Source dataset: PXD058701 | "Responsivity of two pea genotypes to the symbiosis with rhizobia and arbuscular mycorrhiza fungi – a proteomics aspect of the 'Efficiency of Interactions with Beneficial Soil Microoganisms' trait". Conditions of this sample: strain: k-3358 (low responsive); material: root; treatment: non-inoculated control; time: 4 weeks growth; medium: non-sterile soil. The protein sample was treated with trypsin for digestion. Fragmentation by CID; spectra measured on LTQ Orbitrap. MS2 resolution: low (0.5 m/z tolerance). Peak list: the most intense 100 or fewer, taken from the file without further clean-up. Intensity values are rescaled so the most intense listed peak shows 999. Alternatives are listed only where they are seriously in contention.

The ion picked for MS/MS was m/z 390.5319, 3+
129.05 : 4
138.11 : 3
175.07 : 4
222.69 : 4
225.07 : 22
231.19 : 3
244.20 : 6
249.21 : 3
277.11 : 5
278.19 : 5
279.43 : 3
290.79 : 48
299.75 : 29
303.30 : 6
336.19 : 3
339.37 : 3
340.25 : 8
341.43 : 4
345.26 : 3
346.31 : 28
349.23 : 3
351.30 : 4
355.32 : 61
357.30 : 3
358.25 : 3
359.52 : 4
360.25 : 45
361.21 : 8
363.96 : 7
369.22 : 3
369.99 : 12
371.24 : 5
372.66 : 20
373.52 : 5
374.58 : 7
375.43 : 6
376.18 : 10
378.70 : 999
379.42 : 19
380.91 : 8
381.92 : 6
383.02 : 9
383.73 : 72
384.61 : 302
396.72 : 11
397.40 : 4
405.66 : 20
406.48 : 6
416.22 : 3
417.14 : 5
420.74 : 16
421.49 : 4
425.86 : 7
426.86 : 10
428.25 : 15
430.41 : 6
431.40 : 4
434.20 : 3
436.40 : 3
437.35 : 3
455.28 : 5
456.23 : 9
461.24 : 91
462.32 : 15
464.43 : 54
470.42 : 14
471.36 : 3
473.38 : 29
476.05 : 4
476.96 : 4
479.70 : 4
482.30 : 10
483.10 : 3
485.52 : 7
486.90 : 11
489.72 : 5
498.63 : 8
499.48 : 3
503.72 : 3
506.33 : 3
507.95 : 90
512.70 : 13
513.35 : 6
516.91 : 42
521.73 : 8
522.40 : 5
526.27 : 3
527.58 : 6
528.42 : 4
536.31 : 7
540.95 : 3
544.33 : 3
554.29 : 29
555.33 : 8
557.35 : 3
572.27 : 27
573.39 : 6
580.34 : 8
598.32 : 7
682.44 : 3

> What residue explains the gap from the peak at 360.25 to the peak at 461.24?
They sit 100.99 apart, and that matches threonine (T) (residue mass 101.05).

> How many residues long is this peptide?
Its length is 11 residues.

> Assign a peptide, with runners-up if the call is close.
* HSFTVHTGAGR (0.99)

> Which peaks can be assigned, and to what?
225.07 b2 | 290.79 y6-18(2+) | 299.75 y6(2+) | 346.31 b6-18(2+) | 355.32 b6(2+) | 360.25 y4 | 361.21 y4 M+1 | 384.61 p-18(3+) | 461.24 y5 | 462.32 y5 M+1 | 464.43 y9-18(2+) | 507.95 y10-18(2+) | 516.91 y10(2+) | 554.29 b5-18 | 555.33 b5-18 M+1 | 572.27 b5 | 573.39 b5 M+1

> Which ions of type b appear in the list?
b2, b5 and b6.